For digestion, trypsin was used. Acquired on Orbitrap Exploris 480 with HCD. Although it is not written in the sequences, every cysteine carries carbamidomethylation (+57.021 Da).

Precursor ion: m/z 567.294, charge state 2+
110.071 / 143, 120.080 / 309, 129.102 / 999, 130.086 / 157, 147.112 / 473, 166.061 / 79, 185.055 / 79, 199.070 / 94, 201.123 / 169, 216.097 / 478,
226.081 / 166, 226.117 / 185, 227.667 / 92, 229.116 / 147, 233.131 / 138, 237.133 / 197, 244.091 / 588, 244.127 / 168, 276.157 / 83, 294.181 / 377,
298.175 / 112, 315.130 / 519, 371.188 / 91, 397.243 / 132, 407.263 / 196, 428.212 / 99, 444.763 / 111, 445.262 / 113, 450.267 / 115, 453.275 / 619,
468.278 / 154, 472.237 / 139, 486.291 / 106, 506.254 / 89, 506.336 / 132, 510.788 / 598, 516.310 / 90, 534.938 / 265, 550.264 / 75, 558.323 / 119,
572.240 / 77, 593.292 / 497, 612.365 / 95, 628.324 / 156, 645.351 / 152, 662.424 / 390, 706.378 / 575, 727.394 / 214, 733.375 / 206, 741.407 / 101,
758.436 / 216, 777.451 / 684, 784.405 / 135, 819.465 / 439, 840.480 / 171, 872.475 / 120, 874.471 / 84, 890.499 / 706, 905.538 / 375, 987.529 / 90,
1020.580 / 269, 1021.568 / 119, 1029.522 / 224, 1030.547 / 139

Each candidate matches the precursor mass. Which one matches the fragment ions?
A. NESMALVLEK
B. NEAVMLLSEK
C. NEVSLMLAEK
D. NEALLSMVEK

Option D, NEALLSMVEK. The b and y ion matches total 4 for A, 6 for B, 4 for C and 10 for D.

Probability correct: 0.99
Matched peaks:
y1-H2O 129.102
y1-NH3 130.086
y1 147.112
a2 216.097
b2-H2O 226.081
b2 244.091
y2 276.157
b3 315.130
b4 428.212
y5 593.292
b6 628.324
y6 706.378
y7 819.465
y8-H2O 872.475
y8 890.499